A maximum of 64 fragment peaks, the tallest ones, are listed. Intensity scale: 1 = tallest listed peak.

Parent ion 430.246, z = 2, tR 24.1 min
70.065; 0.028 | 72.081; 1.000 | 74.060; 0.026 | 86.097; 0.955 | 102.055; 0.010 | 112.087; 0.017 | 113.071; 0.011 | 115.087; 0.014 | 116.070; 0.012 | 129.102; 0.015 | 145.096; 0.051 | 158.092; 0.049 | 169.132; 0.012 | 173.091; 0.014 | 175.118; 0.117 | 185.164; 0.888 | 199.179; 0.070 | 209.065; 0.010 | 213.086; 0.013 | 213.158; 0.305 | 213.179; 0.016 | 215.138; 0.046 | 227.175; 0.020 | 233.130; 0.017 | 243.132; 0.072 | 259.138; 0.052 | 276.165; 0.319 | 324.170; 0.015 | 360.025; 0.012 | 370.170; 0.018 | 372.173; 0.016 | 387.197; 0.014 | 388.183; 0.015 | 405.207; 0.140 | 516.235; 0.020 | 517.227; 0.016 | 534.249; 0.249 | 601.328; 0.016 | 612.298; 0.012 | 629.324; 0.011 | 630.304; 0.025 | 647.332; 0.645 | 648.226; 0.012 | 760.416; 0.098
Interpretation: VLLEETR
Est. probability: 0.99
Modified residues: none
Molecular formula: C37H66N10O13
Intensity explained: 95%
From protein: Small ribosomal subunit protein bS1 (rpsA, A0A0K2G782)
Location: 180-186
Neutral mass: 858.477 Da
Peak labels:
72.08,immonium V
74.06,immonium T
86.10,immonium L/I
102.06,immonium E
112.09,immonium R-NH3
158.09,y1-NH3+
175.12,y1+
185.16,a2+
199.18,internal-LL-CO
213.16,b2+
215.14,internal-LE-CO
227.18,internal-LL
243.13,internal-LE
259.14,y2-NH3+
276.17,y2+
324.17,y5++
372.17,internal-LEE
387.20,y3-H2O+
388.18,y3-NH3+
405.21,y3+
516.24,y4-H2O+
517.23,y4-NH3+
534.25,y4+
629.32,y5-H2O+
630.30,y5-NH3+
647.33,y5+
760.42,y6+

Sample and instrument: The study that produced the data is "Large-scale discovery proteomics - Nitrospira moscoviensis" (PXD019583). The sample is from Nitrospira moscoviensis. Recorded for this sample: run type: fraction series; strain: M-1; genome: NZ_CP011801.1; material: cells; medium: NOB mineral salts medium with nitrite; setting: membrane bioreactor, steady state; extract: soluble protein fraction, high pH reversed-phase fractionated; fraction: high pH fraction 2. The peptides result from digestion with trypsin. Note that the instrument was Q Exactive.